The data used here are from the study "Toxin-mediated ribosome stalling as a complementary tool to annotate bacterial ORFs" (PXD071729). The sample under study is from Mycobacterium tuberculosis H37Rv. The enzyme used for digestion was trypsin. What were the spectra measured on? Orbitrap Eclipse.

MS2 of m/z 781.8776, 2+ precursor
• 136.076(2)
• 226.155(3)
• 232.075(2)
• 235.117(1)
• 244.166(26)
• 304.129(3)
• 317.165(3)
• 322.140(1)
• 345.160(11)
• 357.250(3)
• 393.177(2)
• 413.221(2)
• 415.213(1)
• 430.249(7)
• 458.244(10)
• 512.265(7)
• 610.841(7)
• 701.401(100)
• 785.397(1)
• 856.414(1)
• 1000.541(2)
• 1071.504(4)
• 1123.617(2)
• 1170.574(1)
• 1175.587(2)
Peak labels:
512.27,y4
1071.50,y9
304.13,b3-H2O
136.08,Y immonium
393.18,b4
1170.57,y10
856.41,y7
322.14,b3
415.21,y3
Possible peptides:
#1 GTYAVSQAC[+57.0215]IPHMK (fairly confident, 90%)
PTMs: carbamidomethylation on C9
Calculated mass: 1561.7381 Da
Intensity explained: 12%
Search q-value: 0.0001
Measured neutral mass: 1561.741 Da
Order not fixed by the main ion series: G1-Y3, S6-Q7, A8-I10, H12-K14